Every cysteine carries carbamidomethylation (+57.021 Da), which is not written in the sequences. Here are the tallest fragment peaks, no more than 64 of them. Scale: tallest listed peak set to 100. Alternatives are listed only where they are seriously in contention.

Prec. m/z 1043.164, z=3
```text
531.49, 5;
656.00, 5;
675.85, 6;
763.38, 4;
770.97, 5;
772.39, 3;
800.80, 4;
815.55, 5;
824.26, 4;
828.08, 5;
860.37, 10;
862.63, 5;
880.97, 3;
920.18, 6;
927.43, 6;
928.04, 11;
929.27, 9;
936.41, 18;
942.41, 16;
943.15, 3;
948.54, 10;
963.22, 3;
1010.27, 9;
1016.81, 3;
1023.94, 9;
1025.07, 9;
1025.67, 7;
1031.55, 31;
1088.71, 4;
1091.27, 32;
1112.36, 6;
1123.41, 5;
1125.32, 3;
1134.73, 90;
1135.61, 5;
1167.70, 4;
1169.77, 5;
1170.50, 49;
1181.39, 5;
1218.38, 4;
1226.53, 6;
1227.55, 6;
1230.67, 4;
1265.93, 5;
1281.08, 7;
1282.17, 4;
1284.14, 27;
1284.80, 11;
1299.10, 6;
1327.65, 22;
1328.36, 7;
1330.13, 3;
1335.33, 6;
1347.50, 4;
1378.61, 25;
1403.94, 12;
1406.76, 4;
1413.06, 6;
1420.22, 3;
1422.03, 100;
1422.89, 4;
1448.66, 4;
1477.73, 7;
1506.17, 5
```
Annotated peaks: 862.63 [y8] | 1406.76 [y14] | 800.80 [y16(2+) +GH] | 1091.27 [y22(2+)] | 1134.73 [y23(2+) +S] | 1170.50 [y24(2+) +A] | 1226.53 [y25(2+) +L] | 1284.14 [y26(2+) +D] | 1327.65 [y27(2+) +S] | 1378.61 [y28(2+) +T] | 1422.03 [y29(2+) +S] | 1010.27 [y30(3+) +W] | 860.37 [b8] | 1299.10 [b26(2+)] | 1448.66 [b29(2+) +SPD] | 948.54 [y19-18(2+) or y29(3+)] | 1023.94 [b21-18(2+) or b21-17(2+)]
Proposed sequence: VWSTSDLASPVAELAGHGEGVSDLAFSPDGR (confidence 90%)
Chemical formula: C136H207N37O48
Monoisotopic mass: 3126.4894 Da
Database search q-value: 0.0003

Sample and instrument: The sample originates from Oryza sativa. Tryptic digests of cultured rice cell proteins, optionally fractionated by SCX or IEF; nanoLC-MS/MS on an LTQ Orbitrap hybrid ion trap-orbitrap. Cleaved with trypsin. Run on LTQ Orbitrap. Low-resolution MS/MS; allow 0.5 m/z on fragment masses.